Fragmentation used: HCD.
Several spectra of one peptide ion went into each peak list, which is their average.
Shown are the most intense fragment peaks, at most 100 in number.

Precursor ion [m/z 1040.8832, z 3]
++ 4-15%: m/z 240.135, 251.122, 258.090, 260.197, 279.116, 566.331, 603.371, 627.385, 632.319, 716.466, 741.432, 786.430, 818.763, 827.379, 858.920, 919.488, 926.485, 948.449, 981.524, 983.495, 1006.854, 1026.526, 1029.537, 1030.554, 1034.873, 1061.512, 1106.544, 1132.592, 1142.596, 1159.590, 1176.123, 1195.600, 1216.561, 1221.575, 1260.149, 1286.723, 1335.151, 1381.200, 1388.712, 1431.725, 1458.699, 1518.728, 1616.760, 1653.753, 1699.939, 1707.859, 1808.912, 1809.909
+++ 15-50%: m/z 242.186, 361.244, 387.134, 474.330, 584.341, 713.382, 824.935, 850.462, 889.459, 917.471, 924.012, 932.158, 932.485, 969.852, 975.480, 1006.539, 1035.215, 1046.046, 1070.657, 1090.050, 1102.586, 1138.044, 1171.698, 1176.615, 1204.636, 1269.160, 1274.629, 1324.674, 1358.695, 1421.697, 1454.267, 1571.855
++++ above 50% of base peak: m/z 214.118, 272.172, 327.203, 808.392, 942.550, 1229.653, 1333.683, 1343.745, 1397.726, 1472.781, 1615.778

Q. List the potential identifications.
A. NVLKEEGFIEDFKVEGDTKPELELTLK - confident, 99%

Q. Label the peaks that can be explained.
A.
214.12  b(2)+
242.19  y(2)-H2O+
260.20  y(2)+
327.20  b(3)+
361.24  y(3)+
474.33  y(4)+
566.33  b(5)-H2O+
584.34  b(5)+
603.37  y(5)+
713.38  b(6)+
786.43  y(14)++
824.94  b(14)++
889.46  b(15)++
917.47  b(8)+
924.01  y(16)++
932.16  y(24)+++
932.49  y(24)+++ 13C
942.55  y(8)+
969.85  y(25)+++
975.48  b(17)++
981.52  y(17)++
1030.55  b(9)+
1034.87  precursor-H2O+++
1035.22  precursor-NH3+++
1046.05  y(18)++
1070.66  y(9)+
1090.05  b(19)++
1102.59  y(19)++
1159.59  b(10)+
1171.70  y(10)+
1176.12  y(20)++
1176.62  y(20)++ 13C
1204.64  y(21)++
1260.15  y(22)-H2O++
1269.16  y(22)++
1274.63  b(11)+
1286.72  y(11)+
1324.67  y(23)-H2O++
1333.68  y(23)++
1343.75  y(12)+
1388.71  y(24)-H2O++
1397.73  y(24)++
1421.70  b(12)+
1454.27  y(25)++
1472.78  y(13)+
1571.86  y(14)+
1699.94  y(15)+